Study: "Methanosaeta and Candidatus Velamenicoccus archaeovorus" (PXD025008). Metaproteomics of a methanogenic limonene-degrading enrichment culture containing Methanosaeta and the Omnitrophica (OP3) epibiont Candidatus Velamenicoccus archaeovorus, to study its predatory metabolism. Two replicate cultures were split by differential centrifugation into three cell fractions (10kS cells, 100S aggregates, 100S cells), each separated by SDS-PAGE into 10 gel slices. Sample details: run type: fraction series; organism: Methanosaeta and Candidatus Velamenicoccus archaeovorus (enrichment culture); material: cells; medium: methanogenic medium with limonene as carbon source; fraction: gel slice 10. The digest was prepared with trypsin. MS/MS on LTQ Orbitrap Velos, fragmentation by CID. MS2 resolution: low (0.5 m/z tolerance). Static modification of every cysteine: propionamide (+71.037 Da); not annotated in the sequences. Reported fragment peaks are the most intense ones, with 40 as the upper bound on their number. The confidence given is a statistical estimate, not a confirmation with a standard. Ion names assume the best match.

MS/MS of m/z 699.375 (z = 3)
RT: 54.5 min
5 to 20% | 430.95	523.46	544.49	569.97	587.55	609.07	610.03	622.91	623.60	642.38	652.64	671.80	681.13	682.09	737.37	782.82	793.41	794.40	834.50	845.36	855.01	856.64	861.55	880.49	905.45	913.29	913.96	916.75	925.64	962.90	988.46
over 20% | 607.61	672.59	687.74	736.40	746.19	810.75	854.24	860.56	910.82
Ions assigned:
  860.56 y8
  430.95 y8^2
  988.46 y9 +K
  523.46 y10^2 +G
  587.55 y11^2 +Q
  622.91 y12^2 +A
  672.59 y13^2 +V
  746.19 y14^2 +M[+15.9949]
  810.75 y15^2 +E
  854.24 y16^2 +S
  910.82 y17^2 +I
  607.61 y17^3
  905.45 b8-H2O
  861.55 y8 isotope
Interpretation: EFISEM[+15.9949]VAQGKPVLFVGTK (prob. 99%)
Theoretical neutral mass: 2095.1024 Da
Backbone bonds with an ion: 10 of 18
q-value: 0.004
Stretches of unproven order: E1-F2, P12-K19